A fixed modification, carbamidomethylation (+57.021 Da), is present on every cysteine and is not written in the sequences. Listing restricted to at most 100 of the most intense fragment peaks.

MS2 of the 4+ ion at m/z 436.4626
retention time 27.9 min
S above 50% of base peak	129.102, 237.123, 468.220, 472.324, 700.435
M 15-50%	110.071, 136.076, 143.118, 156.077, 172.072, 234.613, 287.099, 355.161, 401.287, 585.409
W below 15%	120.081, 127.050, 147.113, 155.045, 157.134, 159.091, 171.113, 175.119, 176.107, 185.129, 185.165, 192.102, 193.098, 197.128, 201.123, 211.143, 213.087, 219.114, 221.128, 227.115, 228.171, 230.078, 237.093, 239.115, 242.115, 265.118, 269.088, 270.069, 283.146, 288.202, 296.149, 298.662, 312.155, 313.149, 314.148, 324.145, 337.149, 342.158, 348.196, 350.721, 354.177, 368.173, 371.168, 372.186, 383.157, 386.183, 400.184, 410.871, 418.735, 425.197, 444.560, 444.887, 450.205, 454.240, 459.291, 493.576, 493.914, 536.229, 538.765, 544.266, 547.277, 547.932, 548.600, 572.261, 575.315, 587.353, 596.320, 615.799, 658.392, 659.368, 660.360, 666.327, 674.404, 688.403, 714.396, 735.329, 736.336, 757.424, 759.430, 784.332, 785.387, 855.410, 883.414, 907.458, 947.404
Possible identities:
- TYFTHWPDVKPGSAH	99%
Modified residues: none
Theoretical neutral mass: 1741.8213 Da
Precursor error: +0.0 ppm
Explained intensity: 36%
Bonds covered: 13 of 14
Protein match: Hemoglobin subunit alpha-1 (F2P81_022087, A0A2U9CLD1)
Organism: Scophthalmus maximus
Neutral mass: 1741.821 Da
Cleavage: one end was not made by the enzyme
Residues whose order the peaks leave open: P7-D8
Peaks accounted for: 237.12 [a2]; 468.22 [y5]; 156.08 [y1]; 110.07 [Imm-H]; 136.08 [Imm-Y]; 234.61 [y5++]; 120.08 [Imm-F]; 159.09 [Imm-W]; 572.26 [FTHW internal]; 386.18 [FTH internal]; 454.24 [y9++]; 348.20 [y7++]; 265.12 [b2]; 907.46 [y9]; 493.91 [y13+++ isotope]; 547.28 [y10++]; 313.15 [PGSA internal]; 493.58 [y13+++]; 298.66 [y6++]; 410.87 [y11+++]; 371.17 [y4]; 785.39 [b14-H2O++]; 536.23 [HWPD internal]; 596.32 [y6]; 547.93 [y14+++]; 368.17 [FTH-H2O internal]; 227.12 [y2]; 312.16 [PDV internal]; 314.15 [y3]; 242.12 [PGS internal]; 450.21 [y5-H2O]; 444.56 [y12+++]; 538.77 [y10-NH3++]; 666.33 [y12++]; 615.80 [y11++]

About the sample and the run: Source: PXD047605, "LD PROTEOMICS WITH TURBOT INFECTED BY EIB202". The sample analysed here came from Scophthalmus maximus. The sample: material: liver lipid droplets; time: 48 hours post-injection; treatment: PBS injection (control). The proteins had been digested by trypsin. Peptides were fragmented with HCD and the spectra were recorded on Q Exactive HF.